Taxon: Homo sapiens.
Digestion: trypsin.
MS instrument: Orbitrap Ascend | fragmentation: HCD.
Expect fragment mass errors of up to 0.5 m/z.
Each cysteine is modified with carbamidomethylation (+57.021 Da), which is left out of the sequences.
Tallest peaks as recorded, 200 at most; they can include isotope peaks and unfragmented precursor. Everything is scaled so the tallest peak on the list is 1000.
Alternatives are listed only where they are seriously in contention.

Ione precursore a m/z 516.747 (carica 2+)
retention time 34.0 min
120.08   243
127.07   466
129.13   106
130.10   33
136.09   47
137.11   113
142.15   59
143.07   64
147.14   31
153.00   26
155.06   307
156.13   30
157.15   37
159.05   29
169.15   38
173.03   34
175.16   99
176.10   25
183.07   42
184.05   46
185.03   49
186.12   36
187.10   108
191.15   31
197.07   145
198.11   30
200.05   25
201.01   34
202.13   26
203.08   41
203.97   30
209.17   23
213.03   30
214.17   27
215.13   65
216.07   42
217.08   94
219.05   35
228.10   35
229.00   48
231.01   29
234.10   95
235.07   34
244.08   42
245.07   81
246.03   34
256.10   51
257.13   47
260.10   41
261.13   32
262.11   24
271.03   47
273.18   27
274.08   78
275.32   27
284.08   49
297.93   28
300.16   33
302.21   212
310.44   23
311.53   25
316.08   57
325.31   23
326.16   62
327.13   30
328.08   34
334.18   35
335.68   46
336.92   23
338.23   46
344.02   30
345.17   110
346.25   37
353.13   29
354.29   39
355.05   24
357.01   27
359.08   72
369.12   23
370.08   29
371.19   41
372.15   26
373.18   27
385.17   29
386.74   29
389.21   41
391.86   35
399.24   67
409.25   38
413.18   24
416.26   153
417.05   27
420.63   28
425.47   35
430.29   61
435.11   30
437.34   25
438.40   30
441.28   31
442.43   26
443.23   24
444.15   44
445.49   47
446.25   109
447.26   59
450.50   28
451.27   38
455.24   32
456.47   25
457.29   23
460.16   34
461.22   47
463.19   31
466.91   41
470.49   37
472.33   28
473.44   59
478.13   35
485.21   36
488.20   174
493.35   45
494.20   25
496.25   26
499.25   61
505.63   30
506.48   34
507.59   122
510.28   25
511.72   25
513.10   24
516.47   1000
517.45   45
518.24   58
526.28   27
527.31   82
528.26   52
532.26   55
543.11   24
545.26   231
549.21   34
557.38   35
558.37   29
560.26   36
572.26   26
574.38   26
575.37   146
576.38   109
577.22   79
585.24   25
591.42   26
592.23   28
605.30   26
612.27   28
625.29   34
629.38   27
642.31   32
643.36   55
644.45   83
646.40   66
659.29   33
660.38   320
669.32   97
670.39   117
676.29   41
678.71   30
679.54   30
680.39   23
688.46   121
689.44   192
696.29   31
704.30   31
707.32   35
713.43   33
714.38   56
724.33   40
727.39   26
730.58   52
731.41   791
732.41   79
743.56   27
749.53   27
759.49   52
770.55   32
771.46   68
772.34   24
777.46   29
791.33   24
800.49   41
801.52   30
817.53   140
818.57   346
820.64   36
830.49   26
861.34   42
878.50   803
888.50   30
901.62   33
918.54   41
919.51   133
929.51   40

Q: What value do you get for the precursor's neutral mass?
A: Subtract 1.00728 from the m/z and multiply the result by 2: 1031.479 Da.

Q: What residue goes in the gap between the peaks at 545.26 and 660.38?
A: With a residue mass of 115.03, aspartate (D) matches the gap of 115.12.

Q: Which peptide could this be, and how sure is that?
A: GPFADENFK(+8.01) [very strong]

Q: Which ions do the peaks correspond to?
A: immonium F 120.08 | a2 127.07 | b2-H2O or y1-H2O 137.11 | b2 or y1 155.06 | a3 274.08 | b3 or y2 302.21 | b4 373.18 | y3-NH3 399.24 | y3 416.26 | b5 488.20 | prec-H2O^2 507.59 | y4-H2O 527.31 | y4 545.26 | y5 660.38 | y6 731.41 | y6 iso1 732.41 | y7 878.50

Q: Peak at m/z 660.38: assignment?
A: You are looking at y5 at m/z 660.38, which corresponds to the last 5 residues (DENFK), charge 1+.